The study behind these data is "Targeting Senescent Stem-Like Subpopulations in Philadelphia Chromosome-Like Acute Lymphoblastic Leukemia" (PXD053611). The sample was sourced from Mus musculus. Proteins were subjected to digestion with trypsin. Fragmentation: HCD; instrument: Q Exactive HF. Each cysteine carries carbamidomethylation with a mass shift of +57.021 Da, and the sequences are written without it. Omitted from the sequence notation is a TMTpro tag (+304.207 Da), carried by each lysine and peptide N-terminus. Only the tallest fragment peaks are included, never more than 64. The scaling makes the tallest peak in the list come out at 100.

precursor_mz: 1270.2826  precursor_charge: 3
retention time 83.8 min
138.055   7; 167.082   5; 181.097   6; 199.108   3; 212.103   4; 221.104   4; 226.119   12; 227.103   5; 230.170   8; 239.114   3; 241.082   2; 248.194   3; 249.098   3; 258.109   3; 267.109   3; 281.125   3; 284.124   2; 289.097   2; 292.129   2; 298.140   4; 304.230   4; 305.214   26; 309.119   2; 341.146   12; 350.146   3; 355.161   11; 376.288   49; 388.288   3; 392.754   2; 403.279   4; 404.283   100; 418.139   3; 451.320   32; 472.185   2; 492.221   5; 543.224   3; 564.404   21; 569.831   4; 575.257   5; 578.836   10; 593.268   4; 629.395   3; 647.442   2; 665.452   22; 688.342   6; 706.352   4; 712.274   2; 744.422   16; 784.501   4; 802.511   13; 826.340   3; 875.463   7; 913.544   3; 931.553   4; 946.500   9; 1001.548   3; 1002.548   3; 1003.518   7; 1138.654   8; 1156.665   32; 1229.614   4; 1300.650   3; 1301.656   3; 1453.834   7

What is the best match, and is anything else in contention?
VPQDMAGPEALS(ph)PNM(ox)CQEPTVPQEHTLK
Match confidence: 0.98
Alternatives: none in contention

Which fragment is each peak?
  451.320 y(1)+
  564.404 y(2)+
  665.452 y(3)+
  802.511 y(4)+
  931.553 y(5)+
  1156.665 y(7)+
  578.836 y(7)++
  1453.834 y(10)+
  404.283 b(1)+
  629.395 b(3)+
  744.422 b(4)+
  875.463 b(5)+
  946.500 b(6)+
  1003.518 b(7)+
  1229.614 b(9)+
  1300.650 b(10)+
  647.442 y(3)-H2O+
  784.501 y(4)-H2O+
  392.754 y(4)-H2O++
  913.544 y(5)-H2O+
  1138.654 y(7)-H2O+
  569.831 y(7)-H2O++
  376.288 a(1)+
  181.097 int(PT-H2O)
  199.108 int(PT)
  212.103 int(PN)
  221.104 int(HT-H2O)
  226.119 int(PQ)
  227.103 int(PE)
  239.114 int(HT)
  249.098 int(EH-H2O)
  258.109 int(QE)
  267.109 int(EH)
  284.124 int(GPE)
  289.097 int(CQ)
  298.140 int(PEA)
  341.146 int(PQD)
  355.161 int(QEP)
  418.139 int(CQE)
  472.185 int(PQDM)
  492.221 int(PQEH)
  543.224 int(PQDMA)
  593.268 int(PQEHT)
  706.352 int(PQEHTL)
  305.214 tag ion
  1301.656 b(10)+ isotope

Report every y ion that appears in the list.
y1, y2, y3, y4, y5, y7 and y10.